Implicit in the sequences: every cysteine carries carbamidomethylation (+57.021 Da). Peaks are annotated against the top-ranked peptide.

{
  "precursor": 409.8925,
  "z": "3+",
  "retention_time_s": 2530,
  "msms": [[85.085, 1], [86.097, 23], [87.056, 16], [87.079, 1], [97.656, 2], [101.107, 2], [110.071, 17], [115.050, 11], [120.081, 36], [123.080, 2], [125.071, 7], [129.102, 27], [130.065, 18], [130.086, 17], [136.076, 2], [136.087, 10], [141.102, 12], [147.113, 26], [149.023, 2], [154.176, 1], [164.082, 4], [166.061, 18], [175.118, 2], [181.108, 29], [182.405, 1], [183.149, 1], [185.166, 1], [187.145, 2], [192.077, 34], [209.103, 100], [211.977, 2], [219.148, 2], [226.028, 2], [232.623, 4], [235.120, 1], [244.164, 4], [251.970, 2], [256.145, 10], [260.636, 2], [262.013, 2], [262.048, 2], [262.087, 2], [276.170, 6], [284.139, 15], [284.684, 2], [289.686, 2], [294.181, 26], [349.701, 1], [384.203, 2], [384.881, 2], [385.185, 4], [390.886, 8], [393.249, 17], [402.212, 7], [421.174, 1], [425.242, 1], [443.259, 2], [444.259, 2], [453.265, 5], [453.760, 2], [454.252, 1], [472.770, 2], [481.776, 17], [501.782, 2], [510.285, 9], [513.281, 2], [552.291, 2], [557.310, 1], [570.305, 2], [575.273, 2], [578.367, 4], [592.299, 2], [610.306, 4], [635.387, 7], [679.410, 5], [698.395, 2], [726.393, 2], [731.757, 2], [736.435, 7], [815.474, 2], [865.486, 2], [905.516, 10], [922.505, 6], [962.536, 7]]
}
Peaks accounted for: 101.11 is immonium K | 110.07 is immonium H | 120.08 is immonium F | 129.10 is y1-18 | 130.09 is y1-17 | 147.11 is y1 | 181.11 is a2 | 209.10 is b2 | 235.12 is int. HP | 256.15 is int. PW-28 | 276.17 is y2-18 | 284.14 is int. PW | 294.18 is y2 | 385.19 is int. PWT | 393.25 is y3 | 443.26 is int. TK[GG]V | 510.29 is y7(2+) | 570.31 is y8-17(2+) | 575.27 is b5-18 | 635.39 is y4 | 726.39 is int. PWTK[GG]V | 736.44 is y5 | 922.51 is y6
Potential peptides:
* AHPWTK[GG]VFK 0.99
PTMs: a diglycine remnant of ubiquitin on K6; Precursor error: -0.3 ppm; Bond coverage: 7 of 8; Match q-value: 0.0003; Species: Mus musculus; Order not shown by the fragments: A1-H2

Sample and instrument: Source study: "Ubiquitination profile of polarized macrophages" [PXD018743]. The sample was taken from Mus musculus. The digest was prepared with trypsin. Data were collected with HCD fragmentation on Q Exactive.